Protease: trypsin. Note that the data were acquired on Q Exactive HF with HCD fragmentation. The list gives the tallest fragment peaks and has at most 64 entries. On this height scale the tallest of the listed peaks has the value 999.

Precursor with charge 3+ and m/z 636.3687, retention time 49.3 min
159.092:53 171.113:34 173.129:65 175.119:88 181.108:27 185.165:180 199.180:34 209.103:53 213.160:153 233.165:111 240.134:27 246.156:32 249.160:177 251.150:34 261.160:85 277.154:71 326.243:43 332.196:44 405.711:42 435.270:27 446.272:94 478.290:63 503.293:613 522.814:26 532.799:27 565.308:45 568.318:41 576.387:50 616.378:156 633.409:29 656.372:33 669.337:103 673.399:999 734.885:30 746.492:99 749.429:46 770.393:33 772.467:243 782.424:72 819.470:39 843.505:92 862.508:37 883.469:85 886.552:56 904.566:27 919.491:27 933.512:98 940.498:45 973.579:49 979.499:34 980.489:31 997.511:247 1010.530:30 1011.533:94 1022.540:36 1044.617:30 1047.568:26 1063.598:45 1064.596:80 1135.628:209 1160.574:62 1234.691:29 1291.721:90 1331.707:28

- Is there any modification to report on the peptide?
  Yes, it is modified: carbamidomethylation on C10.

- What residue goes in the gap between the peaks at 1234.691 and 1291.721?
  The residue mass of glycine (G) is 57.021, which matches the gap of 57.030.

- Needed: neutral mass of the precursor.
  Subtract 1.00728 from the m/z and multiply the result by 3: 1906.084 Da.

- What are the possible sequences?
  VLIIHGIGTC[+57.0215]AVGIGSLAR
Confidence in the match: confident, 99%

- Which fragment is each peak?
  y7 673.40, y5 503.29, y8 772.47, b11 1135.63, a2 185.17, y6 616.38, b2 213.16, b7 746.49, y4 446.27, y9 843.51, b13 1291.72, y1 175.12, b10 1064.60, y16-H2O++ 782.42, b9-H2O 886.55, b5 576.39, b3 326.24, b11++ 568.32, int GI 171.11, int IH 251.15, y7-NH3 656.37, y2 246.16, y15++ 734.89, b12 1234.69, b6 633.41, y14 1331.71, b10++ 532.80, b9 904.57
Probable co-eluting peptide: IYNTIM[+15.9949]SFLR [z=2] - b2 277.15, y3 435.27, y5 669.34, y7 883.47, y8 997.51, y9 1160.57